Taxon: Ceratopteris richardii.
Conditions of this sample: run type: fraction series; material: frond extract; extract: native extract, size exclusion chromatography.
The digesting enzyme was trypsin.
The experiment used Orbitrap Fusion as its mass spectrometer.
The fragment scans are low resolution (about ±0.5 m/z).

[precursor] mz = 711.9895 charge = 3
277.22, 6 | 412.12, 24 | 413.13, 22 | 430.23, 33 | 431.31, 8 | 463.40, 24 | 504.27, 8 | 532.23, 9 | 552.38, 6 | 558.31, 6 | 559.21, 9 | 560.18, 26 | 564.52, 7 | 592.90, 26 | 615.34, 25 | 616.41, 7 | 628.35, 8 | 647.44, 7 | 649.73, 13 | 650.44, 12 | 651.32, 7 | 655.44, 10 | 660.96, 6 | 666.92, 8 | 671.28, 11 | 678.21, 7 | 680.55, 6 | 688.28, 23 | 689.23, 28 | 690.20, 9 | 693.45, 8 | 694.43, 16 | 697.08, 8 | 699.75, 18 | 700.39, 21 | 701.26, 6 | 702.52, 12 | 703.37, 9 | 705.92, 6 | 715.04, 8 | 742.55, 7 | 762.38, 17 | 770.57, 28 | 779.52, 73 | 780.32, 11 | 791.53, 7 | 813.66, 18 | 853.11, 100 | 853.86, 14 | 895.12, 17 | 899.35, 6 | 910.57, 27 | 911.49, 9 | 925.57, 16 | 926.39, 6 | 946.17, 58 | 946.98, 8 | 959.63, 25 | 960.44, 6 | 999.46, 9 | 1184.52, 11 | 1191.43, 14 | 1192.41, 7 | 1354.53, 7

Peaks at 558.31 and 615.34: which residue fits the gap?
Between the peaks lies a gap of 57.03, matching glycine (G), for which the residue mass is 57.02.

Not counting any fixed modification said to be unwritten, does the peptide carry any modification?
No, there is none to report.

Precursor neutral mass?
Multiplying (m/z − 1.00728) by 3 gives a neutral mass of 2132.947 Da.

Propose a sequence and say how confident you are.
QDADFEPFGSDYFGKPTGR - 99%

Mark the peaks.
b4-18 = 412.12 | y4 = 430.23 | y4 iso1 = 431.31 | y8^2 = 463.40 | b9^2 = 504.27 | y5 = 558.31 | b5-18 = 559.21 | b5-17 = 560.18 | y10^2 = 564.52 | y11^2 = 592.90 | y6 = 615.34 | y6 iso1 = 616.41 | b6-18 = 688.28 | b6-17 = 689.23 | b6-17 iso1 = 690.20 | y13^2 = 715.04 | y7 = 762.38 | y14-18^2 = 770.57 | y14^2 = 779.52 | y15^2 or b15^2 = 853.11 | y16^2 = 910.57 | y8 = 925.57 | y8 iso1 = 926.39 | y17^2 = 946.17 | y11 = 1184.52 | b11-18 = 1191.43 | b12-18 = 1354.53

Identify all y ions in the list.
y4, y5, y6, y7, y8, y10, y11, y13, y14, y16 and y17.

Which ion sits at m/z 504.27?
m/z: 504.27 | Ion: b9^2 | Description: the first 9 residues (QDADFEPFG), charge 2+

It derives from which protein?
Uncharacterized protein (KP509_29G054000, A0A8T2R9I9), residues 62 to 80.

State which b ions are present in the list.
b9.